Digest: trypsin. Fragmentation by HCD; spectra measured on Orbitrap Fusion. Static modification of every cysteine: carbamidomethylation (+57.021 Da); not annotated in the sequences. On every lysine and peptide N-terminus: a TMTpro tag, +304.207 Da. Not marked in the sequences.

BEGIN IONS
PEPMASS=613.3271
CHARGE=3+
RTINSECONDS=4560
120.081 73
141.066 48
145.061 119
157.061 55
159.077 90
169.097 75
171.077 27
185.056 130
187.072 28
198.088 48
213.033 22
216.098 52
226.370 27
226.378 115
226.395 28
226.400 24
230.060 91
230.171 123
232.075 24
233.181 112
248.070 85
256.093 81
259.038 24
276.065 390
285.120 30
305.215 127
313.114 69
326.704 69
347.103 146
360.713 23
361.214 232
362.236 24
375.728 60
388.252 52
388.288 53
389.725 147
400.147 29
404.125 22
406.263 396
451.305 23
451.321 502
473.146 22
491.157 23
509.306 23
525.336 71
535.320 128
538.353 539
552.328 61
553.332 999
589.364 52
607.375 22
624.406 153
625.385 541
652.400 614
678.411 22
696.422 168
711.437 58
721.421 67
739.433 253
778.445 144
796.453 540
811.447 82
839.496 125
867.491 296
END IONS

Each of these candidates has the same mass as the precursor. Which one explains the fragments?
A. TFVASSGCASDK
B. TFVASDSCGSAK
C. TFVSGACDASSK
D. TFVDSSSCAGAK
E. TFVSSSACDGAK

The answer is C. b and y ions matched in the spectrum: 4 for A, 4 for B, 11 for C, 4 for D and 5 for E.

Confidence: almost certain
Peaks accounted for:
451.321: y1 +K
538.353: y2 +S
625.385: y3 +S
696.422: y4 +A
811.447: y5 +D
406.263: b1 +T
553.332: b2 +F
652.400: b3 +V
739.433: b4 +S
796.453: b5 +G
867.491: b6 +A
607.375: y3-H2O
678.411: y4-H2O
535.320: b2-H2O
721.421: b4-H2O
778.445: b5-H2O
525.336: a2
624.406: a3
711.437: a4
839.496: a6
141.066: AS-H2O internal
145.061: SG internal
159.077: AS internal
187.072: DA internal
198.088: SGA-H2O internal
216.098: SGA internal
232.075: AC internal
248.070: CD-CO internal
276.065: CD internal
347.103: ACD internal
404.125: GACD internal
120.081: Imm-F
305.215: cleaved tag